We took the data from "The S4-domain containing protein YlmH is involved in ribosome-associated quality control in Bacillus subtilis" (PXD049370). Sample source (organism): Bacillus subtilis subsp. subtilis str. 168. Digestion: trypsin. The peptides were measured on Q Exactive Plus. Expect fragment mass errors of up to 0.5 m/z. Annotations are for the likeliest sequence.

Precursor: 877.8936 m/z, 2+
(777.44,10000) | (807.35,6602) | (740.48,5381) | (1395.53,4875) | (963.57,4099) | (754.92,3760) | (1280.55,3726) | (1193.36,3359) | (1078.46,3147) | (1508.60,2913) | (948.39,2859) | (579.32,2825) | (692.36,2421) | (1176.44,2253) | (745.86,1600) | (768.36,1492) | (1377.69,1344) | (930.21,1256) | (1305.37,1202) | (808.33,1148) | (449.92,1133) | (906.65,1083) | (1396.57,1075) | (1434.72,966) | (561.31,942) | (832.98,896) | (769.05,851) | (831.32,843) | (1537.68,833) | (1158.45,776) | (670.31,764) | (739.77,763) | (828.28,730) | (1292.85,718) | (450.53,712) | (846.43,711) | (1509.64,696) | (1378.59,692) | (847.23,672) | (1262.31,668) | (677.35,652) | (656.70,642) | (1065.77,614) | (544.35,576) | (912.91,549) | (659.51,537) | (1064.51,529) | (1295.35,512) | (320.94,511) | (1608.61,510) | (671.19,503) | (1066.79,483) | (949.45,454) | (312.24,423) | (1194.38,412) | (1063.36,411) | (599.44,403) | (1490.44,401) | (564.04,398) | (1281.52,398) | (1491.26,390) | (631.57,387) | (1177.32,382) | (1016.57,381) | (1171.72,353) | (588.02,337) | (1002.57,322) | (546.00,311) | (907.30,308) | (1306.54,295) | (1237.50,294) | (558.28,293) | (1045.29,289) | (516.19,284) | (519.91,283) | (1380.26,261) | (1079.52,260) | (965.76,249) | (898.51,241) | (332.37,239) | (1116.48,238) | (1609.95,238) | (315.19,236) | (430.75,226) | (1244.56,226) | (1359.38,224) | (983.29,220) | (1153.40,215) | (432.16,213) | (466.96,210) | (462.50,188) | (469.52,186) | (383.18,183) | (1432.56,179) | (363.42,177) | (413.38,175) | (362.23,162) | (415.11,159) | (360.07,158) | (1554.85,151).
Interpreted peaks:
* 432.16 = y4-18
* 449.92 = y4
* 544.35 = b5-18
* 561.31 = y5-18
* 579.32 = y5
* 677.35 = b6
* 692.36 = y6
* 745.86 = y14-18^2+
* 754.92 = y14^2+
* 807.35 = y7
* 808.33 = y7 13C
* 831.32 = b8-18
* 906.65 = y8
* 930.21 = b9-18
* 948.39 = b9
* 949.45 = b9 13C
* 963.57 = y9
* 1045.29 = b10-18
* 1063.36 = b10
* 1078.46 = y10
* 1079.52 = y10 13C
* 1158.45 = b11-18
* 1176.44 = b11
* 1177.32 = b11 13C
* 1193.36 = y11
* 1194.38 = y11 13C
* 1280.55 = y12
* 1281.52 = y12 13C
* 1305.37 = b12
* 1306.54 = b12 13C
* 1395.53 = y13
* 1396.57 = y13 13C
* 1434.72 = b13
* 1508.60 = y14
* 1537.68 = b14
* 1608.61 = b15
Ranked matches:
1. VFIDSDDGVDIEECAK (99%)
Calculated mass: 1753.7716 Da | Mass error: +0.6 ppm | Intensity explained: 59% | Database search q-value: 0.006 | Protein: Ribosome maturation factor RimP (rimP, P32726) | Residues: 40-55 | Precursor neutral mass: 1753.773 Da